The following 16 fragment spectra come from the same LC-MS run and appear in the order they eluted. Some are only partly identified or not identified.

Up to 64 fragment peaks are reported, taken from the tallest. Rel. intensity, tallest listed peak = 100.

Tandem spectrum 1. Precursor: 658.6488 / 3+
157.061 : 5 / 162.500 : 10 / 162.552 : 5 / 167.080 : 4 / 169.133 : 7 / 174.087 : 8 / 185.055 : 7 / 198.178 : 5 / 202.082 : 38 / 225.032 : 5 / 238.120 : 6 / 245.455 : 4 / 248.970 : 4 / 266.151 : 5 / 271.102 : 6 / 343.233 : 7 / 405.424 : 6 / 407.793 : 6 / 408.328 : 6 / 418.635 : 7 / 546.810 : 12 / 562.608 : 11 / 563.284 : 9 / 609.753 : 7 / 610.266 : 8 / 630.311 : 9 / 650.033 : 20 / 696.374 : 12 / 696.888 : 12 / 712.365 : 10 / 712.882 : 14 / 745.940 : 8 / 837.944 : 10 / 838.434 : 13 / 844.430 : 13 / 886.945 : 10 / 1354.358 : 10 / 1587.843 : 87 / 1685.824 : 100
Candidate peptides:
- NSSPVTSSAKS[Phospho]PLKS[Phospho]PVK [30%]
- NSS[Phospho]PVTSSAKSPLKS[Phospho]PVK [5%]
Fragment ions for the first candidate: 343.233 -> y3, 1685.824 -> y15, 886.945 -> y16^2, 202.082 -> b2, 696.374 -> y13-H3PO4^2, 1587.843 -> y15-H3PO4, 837.944 -> y16-H3PO4^2, 185.055 -> b2-NH3, 271.102 -> b3-H2O, 563.284 -> b12-H3PO4^2, 174.087 -> a2

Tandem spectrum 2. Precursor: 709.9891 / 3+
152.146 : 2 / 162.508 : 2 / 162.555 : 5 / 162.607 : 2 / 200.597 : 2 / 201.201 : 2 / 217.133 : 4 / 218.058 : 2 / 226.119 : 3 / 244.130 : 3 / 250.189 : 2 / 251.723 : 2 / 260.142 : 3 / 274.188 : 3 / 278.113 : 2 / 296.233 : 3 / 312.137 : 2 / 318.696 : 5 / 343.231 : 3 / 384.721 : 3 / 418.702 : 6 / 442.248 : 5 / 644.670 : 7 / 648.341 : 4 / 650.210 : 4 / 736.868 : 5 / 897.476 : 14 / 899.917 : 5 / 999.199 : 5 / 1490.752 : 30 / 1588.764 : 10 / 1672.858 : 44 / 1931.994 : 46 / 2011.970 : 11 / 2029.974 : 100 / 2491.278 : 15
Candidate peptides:
- MKLS[Phospho]PQGS[Phospho]LEEDQHLKK [75%]
Fragment ions: 384.721 -> y6^2, 897.476 -> y7, 1588.764 -> y13, 260.142 -> b2, 318.696 -> y5-NH3^2, 1490.752 -> y13-H3PO4, 442.248 -> b4-H3PO4

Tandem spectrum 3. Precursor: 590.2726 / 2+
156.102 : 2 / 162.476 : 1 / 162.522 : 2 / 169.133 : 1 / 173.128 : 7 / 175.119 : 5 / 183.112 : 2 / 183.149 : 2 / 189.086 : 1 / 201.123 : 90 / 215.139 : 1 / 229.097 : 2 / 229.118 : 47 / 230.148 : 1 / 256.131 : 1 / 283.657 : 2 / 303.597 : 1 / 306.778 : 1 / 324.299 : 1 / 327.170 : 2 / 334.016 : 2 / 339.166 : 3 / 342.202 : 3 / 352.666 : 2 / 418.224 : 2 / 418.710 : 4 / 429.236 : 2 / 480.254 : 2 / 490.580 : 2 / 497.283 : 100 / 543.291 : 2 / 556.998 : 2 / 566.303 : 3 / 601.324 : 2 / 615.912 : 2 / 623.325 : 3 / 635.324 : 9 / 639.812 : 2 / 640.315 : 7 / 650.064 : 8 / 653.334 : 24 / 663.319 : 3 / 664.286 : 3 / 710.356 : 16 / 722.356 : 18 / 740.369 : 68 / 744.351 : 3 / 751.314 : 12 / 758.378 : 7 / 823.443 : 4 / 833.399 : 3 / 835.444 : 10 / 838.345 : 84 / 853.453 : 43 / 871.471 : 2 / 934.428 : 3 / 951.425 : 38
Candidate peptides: unassigned

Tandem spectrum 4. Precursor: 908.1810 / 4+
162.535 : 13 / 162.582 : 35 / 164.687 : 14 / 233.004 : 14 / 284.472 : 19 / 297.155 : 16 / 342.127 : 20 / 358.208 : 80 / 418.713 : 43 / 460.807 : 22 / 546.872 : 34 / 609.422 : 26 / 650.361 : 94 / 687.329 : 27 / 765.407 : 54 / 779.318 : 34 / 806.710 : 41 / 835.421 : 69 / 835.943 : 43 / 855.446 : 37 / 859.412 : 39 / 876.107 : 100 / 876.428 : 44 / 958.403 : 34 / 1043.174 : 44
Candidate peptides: unidentified

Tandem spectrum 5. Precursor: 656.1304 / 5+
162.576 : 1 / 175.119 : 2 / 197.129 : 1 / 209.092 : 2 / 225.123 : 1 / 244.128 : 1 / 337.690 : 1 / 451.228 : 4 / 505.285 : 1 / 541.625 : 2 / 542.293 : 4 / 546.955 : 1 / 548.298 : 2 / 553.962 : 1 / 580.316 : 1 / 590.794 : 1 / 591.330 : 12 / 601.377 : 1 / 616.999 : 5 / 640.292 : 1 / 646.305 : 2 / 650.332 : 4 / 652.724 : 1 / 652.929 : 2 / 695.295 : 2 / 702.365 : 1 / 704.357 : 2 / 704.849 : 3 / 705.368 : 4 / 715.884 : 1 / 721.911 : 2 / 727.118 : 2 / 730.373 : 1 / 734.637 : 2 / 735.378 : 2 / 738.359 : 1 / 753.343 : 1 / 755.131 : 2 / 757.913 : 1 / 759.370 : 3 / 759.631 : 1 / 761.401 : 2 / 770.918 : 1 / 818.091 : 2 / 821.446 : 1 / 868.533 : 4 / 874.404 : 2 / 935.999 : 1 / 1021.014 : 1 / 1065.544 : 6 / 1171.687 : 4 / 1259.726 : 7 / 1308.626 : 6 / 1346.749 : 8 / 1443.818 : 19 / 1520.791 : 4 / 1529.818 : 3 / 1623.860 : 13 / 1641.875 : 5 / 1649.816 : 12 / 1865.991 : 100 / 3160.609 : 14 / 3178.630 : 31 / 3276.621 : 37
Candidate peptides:
- DKELQIHFKPGHVELVQDEVYT[Phospho]PYRR [70%]
Fragment ions: 175.119 -> y1, 591.330 -> y4, 753.343 -> y11^2, 874.404 -> y13^2, 244.128 -> b2, 715.884 -> b12^2, 1529.818 -> b13, 935.999 -> b16^2, 705.368 -> b18^3, 337.690 -> y5-H3PO4^2, 1065.544 -> y8-H3PO4, 590.794 -> y9-H3PO4^2, 1308.626 -> y10-H3PO4, 695.295 -> y10-NH3^2, 704.357 -> y11-H3PO4^2, 1520.791 -> y12-H3PO4, 1649.816 -> y13-H3PO4, 652.724 -> p-NH3^5, 3276.621 -> p, 652.929 -> p-NH3^5+i

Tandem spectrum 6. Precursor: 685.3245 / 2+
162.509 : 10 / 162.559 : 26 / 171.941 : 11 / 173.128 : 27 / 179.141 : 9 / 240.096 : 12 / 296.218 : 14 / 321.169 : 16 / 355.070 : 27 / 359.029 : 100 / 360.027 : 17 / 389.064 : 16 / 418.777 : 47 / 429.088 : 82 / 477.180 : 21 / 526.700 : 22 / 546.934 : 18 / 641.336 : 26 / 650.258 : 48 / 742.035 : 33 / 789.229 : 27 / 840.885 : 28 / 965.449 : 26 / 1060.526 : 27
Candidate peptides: unassigned

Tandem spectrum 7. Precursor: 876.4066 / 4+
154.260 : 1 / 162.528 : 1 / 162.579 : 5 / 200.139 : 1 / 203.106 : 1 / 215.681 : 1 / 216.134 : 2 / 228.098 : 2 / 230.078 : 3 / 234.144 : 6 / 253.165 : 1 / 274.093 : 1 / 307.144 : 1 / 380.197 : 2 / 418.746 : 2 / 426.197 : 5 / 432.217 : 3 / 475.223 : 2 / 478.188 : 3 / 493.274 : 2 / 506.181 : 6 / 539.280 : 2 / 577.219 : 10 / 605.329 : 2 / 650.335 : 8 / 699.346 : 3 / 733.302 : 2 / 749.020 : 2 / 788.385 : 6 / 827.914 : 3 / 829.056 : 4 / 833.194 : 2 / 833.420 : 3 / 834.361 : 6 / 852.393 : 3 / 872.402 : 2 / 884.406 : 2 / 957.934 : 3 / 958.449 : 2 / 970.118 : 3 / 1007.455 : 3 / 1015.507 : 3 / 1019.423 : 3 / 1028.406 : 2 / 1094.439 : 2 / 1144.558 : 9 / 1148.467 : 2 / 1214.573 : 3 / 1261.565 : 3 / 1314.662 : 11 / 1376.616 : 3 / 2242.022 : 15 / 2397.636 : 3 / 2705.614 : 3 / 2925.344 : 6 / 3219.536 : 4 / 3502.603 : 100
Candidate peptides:
- [Gln->pyro-Glu]-QPC[Carbamidomethyl]HAPPLTSGTMKVVSTGGHDLESGEFSYDSK [90%]
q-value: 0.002
Fragment ions: 234.144 -> y2, 1019.423 -> y9, 1148.467 -> y10, 1261.565 -> y11, 957.934 -> y18^2, 1007.455 -> y19^2, 506.181 -> b4, 577.219 -> b5, 884.406 -> b8, 2242.022 -> b22, 216.134 -> y2-H2O, 958.449 -> b19-NH3^2, 478.188 -> a4, 3502.603 -> p

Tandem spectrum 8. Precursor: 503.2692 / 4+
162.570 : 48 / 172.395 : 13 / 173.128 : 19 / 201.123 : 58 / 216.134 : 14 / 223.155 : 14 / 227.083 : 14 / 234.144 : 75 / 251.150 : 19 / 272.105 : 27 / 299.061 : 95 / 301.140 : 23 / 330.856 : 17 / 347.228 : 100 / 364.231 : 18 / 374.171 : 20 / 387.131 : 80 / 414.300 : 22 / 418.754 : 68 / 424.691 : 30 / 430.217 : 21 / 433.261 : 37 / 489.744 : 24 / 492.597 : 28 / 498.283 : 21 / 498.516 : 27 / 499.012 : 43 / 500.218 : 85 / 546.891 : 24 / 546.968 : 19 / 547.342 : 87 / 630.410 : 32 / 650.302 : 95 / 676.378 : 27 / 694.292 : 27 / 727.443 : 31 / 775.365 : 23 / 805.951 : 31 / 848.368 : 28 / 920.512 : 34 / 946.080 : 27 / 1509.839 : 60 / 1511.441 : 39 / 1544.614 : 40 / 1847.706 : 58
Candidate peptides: not identified

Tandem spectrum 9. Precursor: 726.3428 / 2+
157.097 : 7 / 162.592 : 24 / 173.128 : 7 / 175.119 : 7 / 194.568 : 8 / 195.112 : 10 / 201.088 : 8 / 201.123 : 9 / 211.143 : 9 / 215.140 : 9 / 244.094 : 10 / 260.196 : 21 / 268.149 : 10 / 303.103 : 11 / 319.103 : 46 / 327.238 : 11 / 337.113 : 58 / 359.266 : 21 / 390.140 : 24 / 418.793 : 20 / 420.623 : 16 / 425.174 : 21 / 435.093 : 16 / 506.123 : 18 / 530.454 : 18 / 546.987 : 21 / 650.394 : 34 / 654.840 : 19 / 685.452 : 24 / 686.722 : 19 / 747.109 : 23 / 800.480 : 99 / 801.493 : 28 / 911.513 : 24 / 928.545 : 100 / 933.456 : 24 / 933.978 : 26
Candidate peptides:
- [Gln->pyro-Glu]-QS[Phospho]SSAQDVQVVLK [35%]
- [Gln->pyro-Glu]-QSS[Phospho]SAQDVQVVLK [30%]
- [Gln->pyro-Glu]-QSSS[Phospho]AQDVQVVLK [20%]
Protein match: NSFL1 cofactor p47 (nsfl1c, A0A6P6MNB7)
Fragment ions for the first candidate: 260.196 -> y2, 359.266 -> y3, 685.452 -> y6, 800.480 -> y7, 928.545 -> y8, 911.513 -> y8-NH3, 435.093 -> b4-H2O, 506.123 -> b5-H2O

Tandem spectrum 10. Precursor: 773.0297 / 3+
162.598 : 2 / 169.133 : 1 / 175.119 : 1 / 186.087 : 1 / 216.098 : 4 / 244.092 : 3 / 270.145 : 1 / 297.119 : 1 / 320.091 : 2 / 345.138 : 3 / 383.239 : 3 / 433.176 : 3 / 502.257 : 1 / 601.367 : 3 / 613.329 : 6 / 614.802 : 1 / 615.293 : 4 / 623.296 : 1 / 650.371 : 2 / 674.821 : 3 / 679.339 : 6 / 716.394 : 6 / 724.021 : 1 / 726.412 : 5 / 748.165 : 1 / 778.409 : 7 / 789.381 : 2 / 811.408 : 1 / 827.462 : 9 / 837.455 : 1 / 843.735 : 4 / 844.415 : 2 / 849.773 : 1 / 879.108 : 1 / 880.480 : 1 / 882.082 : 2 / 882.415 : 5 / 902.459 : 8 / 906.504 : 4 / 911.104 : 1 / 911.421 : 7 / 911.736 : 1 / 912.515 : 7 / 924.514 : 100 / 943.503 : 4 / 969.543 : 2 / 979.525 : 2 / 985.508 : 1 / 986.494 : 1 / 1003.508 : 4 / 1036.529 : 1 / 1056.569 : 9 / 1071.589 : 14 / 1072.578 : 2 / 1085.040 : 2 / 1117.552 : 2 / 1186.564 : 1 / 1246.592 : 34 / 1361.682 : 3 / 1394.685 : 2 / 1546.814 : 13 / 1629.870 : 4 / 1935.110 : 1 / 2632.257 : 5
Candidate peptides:
- EGQGLEGPASS[Phospho]PASGPVDAELLR [70%]
- EGQGLEGPAS[Phospho]SPASGPVDAELLR [20%]
Fragment ions for the first candidate: 175.119 -> y1, 601.367 -> y5, 716.394 -> y6, 912.515 -> y8, 969.543 -> y9, 1056.569 -> y10, 297.119 -> b3-H2O

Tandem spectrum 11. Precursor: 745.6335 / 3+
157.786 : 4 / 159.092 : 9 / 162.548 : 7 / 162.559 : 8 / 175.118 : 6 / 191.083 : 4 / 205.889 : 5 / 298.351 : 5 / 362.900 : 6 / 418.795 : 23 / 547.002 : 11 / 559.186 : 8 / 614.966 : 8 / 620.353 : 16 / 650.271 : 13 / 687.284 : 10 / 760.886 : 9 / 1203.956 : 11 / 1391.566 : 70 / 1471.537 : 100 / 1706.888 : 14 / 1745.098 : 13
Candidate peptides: none found

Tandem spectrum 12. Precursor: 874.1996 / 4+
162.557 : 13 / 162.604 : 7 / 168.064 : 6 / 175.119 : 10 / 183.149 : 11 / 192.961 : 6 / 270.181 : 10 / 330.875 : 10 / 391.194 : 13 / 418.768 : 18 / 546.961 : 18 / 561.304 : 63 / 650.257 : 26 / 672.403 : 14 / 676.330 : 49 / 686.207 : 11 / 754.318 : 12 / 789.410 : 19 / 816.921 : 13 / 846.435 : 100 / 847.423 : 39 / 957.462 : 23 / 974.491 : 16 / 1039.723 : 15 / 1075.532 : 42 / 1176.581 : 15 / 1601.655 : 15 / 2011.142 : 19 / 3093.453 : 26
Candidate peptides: unidentified

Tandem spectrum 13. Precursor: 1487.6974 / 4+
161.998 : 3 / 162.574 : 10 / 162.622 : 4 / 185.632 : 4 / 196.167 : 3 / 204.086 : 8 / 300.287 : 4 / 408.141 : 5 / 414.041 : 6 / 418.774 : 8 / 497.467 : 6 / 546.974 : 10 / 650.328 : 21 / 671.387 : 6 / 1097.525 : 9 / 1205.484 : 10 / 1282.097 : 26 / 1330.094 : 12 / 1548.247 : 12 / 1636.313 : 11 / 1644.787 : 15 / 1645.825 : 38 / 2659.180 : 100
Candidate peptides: not identified

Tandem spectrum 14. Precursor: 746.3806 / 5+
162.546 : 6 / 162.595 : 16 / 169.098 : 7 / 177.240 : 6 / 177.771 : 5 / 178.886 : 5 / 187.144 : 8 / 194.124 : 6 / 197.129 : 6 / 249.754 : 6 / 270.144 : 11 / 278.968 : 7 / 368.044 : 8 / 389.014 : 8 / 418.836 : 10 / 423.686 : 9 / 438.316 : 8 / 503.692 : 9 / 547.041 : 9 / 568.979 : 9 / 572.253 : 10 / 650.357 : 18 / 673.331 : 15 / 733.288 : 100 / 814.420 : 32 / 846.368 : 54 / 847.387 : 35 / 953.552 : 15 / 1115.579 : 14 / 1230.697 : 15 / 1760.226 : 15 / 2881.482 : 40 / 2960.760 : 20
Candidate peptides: unassigned

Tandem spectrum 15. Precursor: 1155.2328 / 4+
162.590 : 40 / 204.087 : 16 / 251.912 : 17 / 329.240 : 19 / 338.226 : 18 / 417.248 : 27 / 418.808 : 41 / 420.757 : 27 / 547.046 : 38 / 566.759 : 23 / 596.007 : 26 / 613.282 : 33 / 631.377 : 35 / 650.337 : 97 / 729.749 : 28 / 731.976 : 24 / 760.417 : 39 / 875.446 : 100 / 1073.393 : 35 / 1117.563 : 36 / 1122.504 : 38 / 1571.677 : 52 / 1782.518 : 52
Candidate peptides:
- MAEIQELS[Phospho]PDS[Phospho]DRGETRPPEGEIEGDEEDEELDETLLER [35%]
- MAEIQELS[Phospho]PDSDRGET[Phospho]RPPEGEIEGDEEDEELDETLLER [20%]
Fragment ions for the first candidate: 417.248 -> y3, 631.377 -> y5, 760.417 -> y6, 875.446 -> y7, 1117.563 -> y9

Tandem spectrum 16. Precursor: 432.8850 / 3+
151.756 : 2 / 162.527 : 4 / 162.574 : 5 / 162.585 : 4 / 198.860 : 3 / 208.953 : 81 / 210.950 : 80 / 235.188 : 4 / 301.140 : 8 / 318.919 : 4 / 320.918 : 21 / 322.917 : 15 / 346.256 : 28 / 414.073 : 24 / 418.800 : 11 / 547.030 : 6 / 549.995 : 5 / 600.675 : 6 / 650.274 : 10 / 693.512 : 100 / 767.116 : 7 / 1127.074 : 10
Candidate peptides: no peptide assigned

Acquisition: The sample material stems from Carassius carassius. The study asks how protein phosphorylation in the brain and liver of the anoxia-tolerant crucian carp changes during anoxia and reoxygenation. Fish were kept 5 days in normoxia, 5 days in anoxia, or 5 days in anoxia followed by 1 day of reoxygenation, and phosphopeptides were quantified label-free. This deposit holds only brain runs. Experimental condition: material: brain; extract: phosphopeptides (TiO2 enrichment). The protease used was trypsin. Data were collected on Q Exactive.